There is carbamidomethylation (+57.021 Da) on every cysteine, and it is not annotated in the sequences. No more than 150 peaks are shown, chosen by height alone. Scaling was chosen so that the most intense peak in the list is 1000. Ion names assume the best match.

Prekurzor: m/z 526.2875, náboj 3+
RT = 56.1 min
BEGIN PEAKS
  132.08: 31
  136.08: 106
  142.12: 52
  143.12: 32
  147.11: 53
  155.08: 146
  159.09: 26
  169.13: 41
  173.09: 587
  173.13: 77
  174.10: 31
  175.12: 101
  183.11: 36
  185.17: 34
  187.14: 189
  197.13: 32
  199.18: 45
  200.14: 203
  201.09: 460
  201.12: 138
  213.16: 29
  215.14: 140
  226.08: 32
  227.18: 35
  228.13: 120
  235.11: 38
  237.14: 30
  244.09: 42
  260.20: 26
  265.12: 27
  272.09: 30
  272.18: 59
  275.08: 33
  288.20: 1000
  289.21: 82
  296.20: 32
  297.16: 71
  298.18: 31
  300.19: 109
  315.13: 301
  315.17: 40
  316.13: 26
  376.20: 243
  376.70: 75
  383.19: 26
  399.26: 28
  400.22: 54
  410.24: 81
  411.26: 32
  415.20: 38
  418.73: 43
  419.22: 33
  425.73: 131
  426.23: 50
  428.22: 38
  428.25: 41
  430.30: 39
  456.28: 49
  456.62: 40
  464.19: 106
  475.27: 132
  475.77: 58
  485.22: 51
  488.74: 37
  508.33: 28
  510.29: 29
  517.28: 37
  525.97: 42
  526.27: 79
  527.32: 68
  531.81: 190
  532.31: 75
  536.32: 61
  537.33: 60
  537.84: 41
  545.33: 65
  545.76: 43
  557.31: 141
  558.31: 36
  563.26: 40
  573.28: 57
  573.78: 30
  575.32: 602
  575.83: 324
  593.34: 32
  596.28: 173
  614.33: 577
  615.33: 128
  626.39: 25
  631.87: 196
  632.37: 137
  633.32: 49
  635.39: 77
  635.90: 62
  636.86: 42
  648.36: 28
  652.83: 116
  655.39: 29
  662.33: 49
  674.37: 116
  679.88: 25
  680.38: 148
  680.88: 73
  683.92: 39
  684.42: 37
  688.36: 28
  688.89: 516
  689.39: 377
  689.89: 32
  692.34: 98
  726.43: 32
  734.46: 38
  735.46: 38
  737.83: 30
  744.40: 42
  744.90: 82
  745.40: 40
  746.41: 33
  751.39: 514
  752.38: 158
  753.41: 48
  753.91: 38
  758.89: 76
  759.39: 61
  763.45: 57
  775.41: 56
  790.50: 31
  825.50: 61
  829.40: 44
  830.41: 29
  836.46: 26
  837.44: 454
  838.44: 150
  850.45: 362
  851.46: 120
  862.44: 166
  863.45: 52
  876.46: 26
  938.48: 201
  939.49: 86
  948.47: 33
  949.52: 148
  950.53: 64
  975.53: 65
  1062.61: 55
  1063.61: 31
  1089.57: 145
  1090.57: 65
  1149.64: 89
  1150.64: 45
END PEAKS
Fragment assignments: 175.12 [y1], 288.20 [y2], 557.31 [y5], 614.33 [y6], 751.39 [y7], 376.20 [y7(2+)], 850.45 [y8], 425.73 [y8(2+)], 949.52 [y9], 475.27 [y9(2+)], 1062.61 [y10], 531.81 [y10(2+)], 1149.64 [y11], 575.32 [y11(2+)], 631.87 [y12(2+)], 688.89 [y13(2+)], 753.41 [y14(2+)], 201.09 [b2], 315.13 [b3], 428.22 [b4], 679.88 [y13-18(2+)], 680.38 [y13-17(2+)], 744.40 [y14-18(2+)], 744.90 [y14-17(2+)], 173.09 [a2], 400.22 [a4], 155.08 [GP internal], 173.13 [LS-28 internal], 183.11 [LS-18 internal], 185.17 [LV-28 internal], 200.14 [NL-28 internal], 201.12 [LS internal], 213.16 [LV internal], 226.08 [EN-18 internal], 228.13 [NL internal], 237.14 [VH internal], 244.09 [EN internal], 297.16 [NLS-18 internal], 300.19 [SLV internal], 315.17 [NLS internal], 383.19 [PGDI internal], 399.26 [SLVV internal], 428.25 [NLSL internal], 174.10 [a2 iso1], 289.21 [y2 iso1], 316.13 [b3 iso1], 376.70 [y7(2+) iso1], 426.23 [y8(2+) iso1], 475.77 [y9(2+) iso1], 532.31 [y10(2+) iso1], 558.31 [y5 iso1], 575.83 [y11(2+) iso1], 615.33 [y6 iso1], 632.37 [y12(2+) iso1], 680.88 [y13-17(2+) iso1], 689.39 [y13(2+) iso1], 689.89 [y13(2+) iso2], 745.40 [y14-17(2+) iso1], 752.38 [y7 iso1], 753.91 [y14(2+) iso1], 851.46 [y8 iso1], 950.53 [y9 iso1], 1063.61 [y10 iso1], 1150.64 [y11 iso1]
Proposed peptide: AENLSLVVHGPGDIR (99%)
PTMs: none; Molecular formula: C68H113N21O22; Calculated monoisotopic mass: 1575.8369 Da; Precursor error: +2.4 ppm; Intensity explained: 65%; Backbone bonds with an ion: 12 of 14; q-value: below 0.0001; Source protein: Sorbitol dehydrogenase (Sord, G3H0S4); Measured neutral mass: 1575.841 Da

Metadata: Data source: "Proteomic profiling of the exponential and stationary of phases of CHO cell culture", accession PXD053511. The sample was taken from Cricetulus griseus. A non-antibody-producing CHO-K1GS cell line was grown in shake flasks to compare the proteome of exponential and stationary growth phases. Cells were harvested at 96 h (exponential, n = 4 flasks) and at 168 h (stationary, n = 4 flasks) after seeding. Recorded for this sample: strain: CHO-K1GS (non-antibody producing); material: cell pellet; medium: CD FortiCHO with 4 mM L-glutamine; treatment: cycloheximide before harvest; dose: 100 µg/ml for 5 min; time: 96 h (exponential phase). Cleavage enzyme: trypsin. MS2 spectra: HCD, acquired on Orbitrap Eclipse.